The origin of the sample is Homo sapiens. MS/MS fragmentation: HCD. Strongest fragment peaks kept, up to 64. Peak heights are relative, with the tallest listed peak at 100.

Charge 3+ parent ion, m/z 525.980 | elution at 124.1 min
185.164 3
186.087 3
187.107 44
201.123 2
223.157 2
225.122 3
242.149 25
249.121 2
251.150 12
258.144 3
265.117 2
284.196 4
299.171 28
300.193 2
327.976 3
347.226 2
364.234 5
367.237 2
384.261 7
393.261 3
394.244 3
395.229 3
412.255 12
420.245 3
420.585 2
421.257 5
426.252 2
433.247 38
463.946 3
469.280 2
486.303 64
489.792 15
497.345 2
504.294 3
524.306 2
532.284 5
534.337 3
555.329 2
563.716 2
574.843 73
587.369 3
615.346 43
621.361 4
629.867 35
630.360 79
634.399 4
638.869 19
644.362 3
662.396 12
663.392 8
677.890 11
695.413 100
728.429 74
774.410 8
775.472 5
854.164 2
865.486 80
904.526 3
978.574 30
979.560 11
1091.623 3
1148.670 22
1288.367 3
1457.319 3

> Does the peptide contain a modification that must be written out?
No, none.

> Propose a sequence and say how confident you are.
SVLQGLLHLEPTLR
Est. probability: 0.99

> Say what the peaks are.
y12++ at 695.413 | y7 at 865.486 | y11-NH3++ at 630.360 | y6 at 728.429 | y10++ at 574.843 | y4 at 486.303 | b2 at 187.107 | y5 at 615.346 | y7++ at 433.247 | y11-H2O++ at 629.867 | y8 at 978.574 | y5-H2O++ at 299.171 | internal-LQ at 242.149 | y10 at 1148.670 | y11++ at 638.869 | y8++ at 489.792 | internal-LQGL at 412.255 | internal-LH at 251.150 | internal-GLLH at 421.257 | internal-LLH at 364.234 | internal-GLL at 284.196 | y12+++ at 463.946 | internal-QG at 186.087 | y4-NH3 at 469.280 | internal-LH-CO at 223.157 | y11+++ at 426.252 | b3 at 300.193